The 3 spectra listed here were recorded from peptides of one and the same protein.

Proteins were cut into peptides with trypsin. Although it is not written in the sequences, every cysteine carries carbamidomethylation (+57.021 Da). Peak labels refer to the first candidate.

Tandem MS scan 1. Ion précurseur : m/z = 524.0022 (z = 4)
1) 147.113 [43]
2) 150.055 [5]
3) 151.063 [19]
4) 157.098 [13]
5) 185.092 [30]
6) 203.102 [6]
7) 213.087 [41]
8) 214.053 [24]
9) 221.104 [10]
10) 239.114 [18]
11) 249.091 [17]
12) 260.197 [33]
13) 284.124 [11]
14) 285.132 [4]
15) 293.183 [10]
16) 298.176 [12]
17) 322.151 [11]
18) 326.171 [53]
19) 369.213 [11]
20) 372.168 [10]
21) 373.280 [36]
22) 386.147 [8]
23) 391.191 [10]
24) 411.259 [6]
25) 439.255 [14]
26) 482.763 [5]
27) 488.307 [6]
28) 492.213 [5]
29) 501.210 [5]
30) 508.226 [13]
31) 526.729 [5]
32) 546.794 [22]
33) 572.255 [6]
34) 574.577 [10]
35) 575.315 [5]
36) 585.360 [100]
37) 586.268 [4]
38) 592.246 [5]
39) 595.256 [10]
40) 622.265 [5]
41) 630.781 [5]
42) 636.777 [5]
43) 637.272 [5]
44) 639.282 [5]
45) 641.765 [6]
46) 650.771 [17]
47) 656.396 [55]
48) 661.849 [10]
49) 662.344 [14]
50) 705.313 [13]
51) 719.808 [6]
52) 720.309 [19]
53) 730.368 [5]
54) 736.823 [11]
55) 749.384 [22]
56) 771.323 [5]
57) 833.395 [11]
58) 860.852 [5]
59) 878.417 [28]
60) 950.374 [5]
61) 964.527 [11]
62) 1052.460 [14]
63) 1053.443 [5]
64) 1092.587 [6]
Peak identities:
y_1	147.113
y_2	260.197
y_3	373.280
y_4	488.307
y_5	585.360
y_5(2+)	293.183
y_6	656.396
y_10	964.527
y_10(2+)	482.763
y_12	1092.587
y_12(2+)	546.794
y_15(2+)	730.368
b_2	249.091
b_3	386.147
b_6	771.323
b_8(2+)	501.210
b_12(2+)	622.265
b_13(2+)	650.771
b_17(2+)	860.852
b_2-64	185.092
b_3-64	322.151
b_13-18(2+)	641.765
internal PD	213.087
internal HT-18	221.104
internal HT	239.114
internal APD	284.124
internal FH	285.132
internal PDI	326.171
internal PDII	439.255
What it could be:
1) TM[Oxidation]HTFHTEGAGGGHAPDIIK: good, 85%
2) TMHTYHTEGAGGGHAPDIIK: speculative, 10%
Different peptides fit this precursor.

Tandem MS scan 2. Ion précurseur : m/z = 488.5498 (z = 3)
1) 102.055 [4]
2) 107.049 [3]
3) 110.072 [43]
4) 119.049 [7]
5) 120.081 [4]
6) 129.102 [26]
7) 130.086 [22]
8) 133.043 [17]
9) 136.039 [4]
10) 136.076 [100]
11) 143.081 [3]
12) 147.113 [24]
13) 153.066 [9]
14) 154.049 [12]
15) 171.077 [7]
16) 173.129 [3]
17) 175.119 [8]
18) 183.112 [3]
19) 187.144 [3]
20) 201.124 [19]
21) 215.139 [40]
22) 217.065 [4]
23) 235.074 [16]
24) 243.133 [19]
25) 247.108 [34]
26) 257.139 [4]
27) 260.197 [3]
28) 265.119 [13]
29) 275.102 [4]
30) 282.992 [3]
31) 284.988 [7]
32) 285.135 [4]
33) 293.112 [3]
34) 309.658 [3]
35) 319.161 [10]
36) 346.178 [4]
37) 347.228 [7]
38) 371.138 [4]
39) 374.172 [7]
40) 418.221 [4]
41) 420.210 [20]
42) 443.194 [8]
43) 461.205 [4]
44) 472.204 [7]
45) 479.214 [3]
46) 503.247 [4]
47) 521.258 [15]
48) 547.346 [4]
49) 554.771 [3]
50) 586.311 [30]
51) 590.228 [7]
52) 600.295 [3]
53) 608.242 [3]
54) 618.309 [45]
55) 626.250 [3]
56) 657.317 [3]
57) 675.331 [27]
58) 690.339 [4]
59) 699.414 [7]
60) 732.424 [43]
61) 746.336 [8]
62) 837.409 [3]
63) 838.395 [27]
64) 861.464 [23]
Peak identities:
y_1	147.113
y_3	319.161
y_4	420.210
y_5	521.258
y_6	618.309
y_6(2+)	309.658
y_7	675.331
y_8	838.395
b_2	293.112
b_4	479.214
b_5	626.250
y_1-18	129.102
y_1-17	130.086
y_5-18	503.247
y_6-18	600.295
y_7-18	657.317
b_2-18	275.102
b_3-18	374.172
b_4-18	461.205
b_5-18	608.242
a_1	102.055
a_2	265.119
internal SM[Oxidation]-18	217.065
internal SM[Oxidation]	235.074
internal PTTGD	472.204
immonium Y	136.076
What it could be:
1) EYVSM[Oxidation]YGPTTGDK: firm, 99%

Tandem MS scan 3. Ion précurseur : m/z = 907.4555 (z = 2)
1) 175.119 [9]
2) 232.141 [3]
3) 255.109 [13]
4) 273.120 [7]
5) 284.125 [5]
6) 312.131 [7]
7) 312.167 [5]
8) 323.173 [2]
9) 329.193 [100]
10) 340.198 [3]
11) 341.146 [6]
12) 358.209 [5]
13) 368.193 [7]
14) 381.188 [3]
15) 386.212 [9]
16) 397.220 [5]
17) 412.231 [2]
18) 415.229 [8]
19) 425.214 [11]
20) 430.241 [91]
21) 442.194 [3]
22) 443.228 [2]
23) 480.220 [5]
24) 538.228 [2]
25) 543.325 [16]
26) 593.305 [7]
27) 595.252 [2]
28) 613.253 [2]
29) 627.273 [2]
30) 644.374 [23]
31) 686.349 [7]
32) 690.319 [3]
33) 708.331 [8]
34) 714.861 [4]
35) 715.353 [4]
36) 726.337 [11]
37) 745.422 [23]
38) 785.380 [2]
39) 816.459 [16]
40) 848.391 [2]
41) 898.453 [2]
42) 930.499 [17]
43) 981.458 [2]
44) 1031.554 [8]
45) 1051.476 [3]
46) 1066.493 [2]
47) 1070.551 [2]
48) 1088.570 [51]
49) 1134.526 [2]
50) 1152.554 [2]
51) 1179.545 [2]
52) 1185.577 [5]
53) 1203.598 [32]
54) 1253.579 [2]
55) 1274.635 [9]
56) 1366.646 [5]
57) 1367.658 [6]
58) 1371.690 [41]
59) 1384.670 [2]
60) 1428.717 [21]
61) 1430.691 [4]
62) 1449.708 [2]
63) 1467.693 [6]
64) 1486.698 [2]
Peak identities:
y_1	175.119
y_2	232.141
y_3	329.193
y_4	430.241
y_5	543.325
y_6	644.374
y_7	745.422
y_8	816.459
y_9	930.499
y_10	1031.554
y_11	1088.570
y_12	1203.598
y_13	1274.635
y_14	1371.690
y_14(2+)	686.349
y_15	1428.717
y_15(2+)	714.861
b_6	443.228
b_9	726.337
b_16	1384.670
y_3-17	312.167
y_4-18	412.231
y_11-18	1070.551
y_12-18	1185.577
y_17-17(2+)	785.380
b_5-18	368.193
b_6-18	425.214
b_8-18	593.305
b_9-18	708.331
b_13-18	1051.476
b_15-18	1253.579
b_16-17	1367.658
a_6	415.229
precursor-18(2+)	898.453
internal GTN-18	255.109
internal GTN	273.120
internal PAD	284.125
internal GPAD	341.146
internal PADGT	442.194
What it could be:
1) IGGGTGPADGTNATTITPGR: firm, 99%

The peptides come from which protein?
Urease subunit beta (ureB, P69996, Helicobacter pylori).

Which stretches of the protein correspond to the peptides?
EYVSMYGPTTGDK (8-20), IGGGTGPADGTNATTITPGR (157-176), TMHTFHTEGAGGGHAPDIIK (269-288).

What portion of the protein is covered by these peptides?
The sequence coverage is 53 of 569 residues, equal to 9%.